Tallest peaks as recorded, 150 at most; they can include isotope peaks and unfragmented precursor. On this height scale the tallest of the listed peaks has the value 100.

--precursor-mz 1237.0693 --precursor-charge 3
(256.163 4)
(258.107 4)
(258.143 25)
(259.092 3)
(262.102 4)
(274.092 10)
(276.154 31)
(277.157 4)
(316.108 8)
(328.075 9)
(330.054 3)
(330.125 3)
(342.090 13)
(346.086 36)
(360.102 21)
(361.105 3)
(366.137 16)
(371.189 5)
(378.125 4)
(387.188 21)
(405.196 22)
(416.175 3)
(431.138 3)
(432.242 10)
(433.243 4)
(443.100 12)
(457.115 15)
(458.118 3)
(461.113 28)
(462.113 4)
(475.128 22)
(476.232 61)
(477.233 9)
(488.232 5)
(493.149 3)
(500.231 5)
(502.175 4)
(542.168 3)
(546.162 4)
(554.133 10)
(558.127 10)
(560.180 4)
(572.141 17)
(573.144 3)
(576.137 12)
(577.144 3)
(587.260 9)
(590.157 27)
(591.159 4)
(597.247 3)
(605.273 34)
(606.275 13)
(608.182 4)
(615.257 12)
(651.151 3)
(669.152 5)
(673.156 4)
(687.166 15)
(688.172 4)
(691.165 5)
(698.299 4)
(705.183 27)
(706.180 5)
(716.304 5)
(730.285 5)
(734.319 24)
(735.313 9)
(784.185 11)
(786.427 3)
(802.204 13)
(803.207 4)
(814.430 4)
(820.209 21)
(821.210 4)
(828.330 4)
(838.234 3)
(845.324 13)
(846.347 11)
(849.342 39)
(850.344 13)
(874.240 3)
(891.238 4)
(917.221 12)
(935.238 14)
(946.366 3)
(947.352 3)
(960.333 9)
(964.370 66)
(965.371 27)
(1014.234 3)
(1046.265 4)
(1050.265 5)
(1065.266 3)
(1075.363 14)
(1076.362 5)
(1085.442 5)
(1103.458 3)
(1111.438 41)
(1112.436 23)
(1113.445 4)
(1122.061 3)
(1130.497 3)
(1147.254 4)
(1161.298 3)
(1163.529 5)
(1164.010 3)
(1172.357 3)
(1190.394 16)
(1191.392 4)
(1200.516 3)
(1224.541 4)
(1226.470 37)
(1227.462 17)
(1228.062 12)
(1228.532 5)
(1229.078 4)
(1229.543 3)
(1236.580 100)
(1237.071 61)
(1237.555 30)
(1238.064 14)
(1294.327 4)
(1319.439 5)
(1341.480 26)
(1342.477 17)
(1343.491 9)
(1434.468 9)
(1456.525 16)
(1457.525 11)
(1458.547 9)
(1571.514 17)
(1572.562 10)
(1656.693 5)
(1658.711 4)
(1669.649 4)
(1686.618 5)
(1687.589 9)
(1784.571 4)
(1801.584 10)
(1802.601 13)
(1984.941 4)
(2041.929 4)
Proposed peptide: LAADEDDDDDDEDDDDEDDDDDDFDDEEAEEK, near certain, 99%
Monoisotopic mass: 3708.1794 Da
Precursor mass error: +1.8 ppm
Stretches of unproven order: L1-A3, D14-E17, E31-K32
Ion assignments: 276.154 -> y2 | 405.196 -> y3 | 476.232 -> y4 | 605.273 -> y5 | 734.319 -> y6 | 849.342 -> y7 | 964.370 -> y8 | 1111.438 -> y9 | 1226.470 -> y10 | 1341.480 -> y11 | 1456.525 -> y12 | 1801.584 -> y15 | 256.163 -> b3 | 371.189 -> b4 | 500.231 -> b5 | 615.257 -> b6 | 730.285 -> b7 | 845.324 -> b8 | 960.333 -> b9 | 1075.363 -> b10 | 1190.394 -> b11 | 1319.439 -> b12 | 1434.468 -> b13 | 258.143 -> y2-H2O | 387.188 -> y3-H2O | 587.260 -> y5-H2O | 716.304 -> y6-H2O | 416.175 -> y7-H2O^2 | 946.366 -> y8-H2O | 947.352 -> y8-NH3 | 1784.571 -> y15-NH3 | 597.247 -> b6-H2O | 258.107 -> int. AAD | 259.092 -> int. EE | 330.125 -> int. EEA | 342.090 -> int. DED-H2O | 346.086 -> int. DDD | 360.102 -> int. DED | 378.125 -> int. DDF | 431.138 -> int. ADED | 461.113 -> int. DDDD | 475.128 -> int. DEDD | 277.157 -> y2 M+1 | 361.105 -> int. DED M+1 | 462.113 -> int. DDDD M+1 | 477.233 -> y4 M+1 | 606.275 -> y5 M+1 | 850.344 -> y7 M+1 | 965.371 -> y8 M+1 | 1076.362 -> b10 M+1 | 1112.436 -> y9 M+1 | 1113.445 -> y9 M+2 | 1191.392 -> b11 M+1 | 1342.477 -> y11 M+1 | 1343.491 -> y11 M+2 | 1457.525 -> y12 M+1 | 1802.601 -> y15 M+1

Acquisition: Species listed for the study: Macaca mulatta and Rattus norvegicus. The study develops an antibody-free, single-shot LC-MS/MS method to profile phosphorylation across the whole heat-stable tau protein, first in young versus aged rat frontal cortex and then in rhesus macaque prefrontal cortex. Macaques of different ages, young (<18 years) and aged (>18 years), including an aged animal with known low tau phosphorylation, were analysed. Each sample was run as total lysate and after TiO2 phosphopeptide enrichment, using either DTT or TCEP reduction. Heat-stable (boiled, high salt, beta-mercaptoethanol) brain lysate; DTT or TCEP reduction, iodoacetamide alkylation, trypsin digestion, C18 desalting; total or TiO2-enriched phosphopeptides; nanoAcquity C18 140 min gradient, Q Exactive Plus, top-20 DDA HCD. Experimental condition: material: dorsolateral prefrontal cortex; time: 15.5 years of age; age group: young; extract: heat-stable fraction, TiO2 phosphopeptide enrichment. The peptides come from proteins digested with trypsin.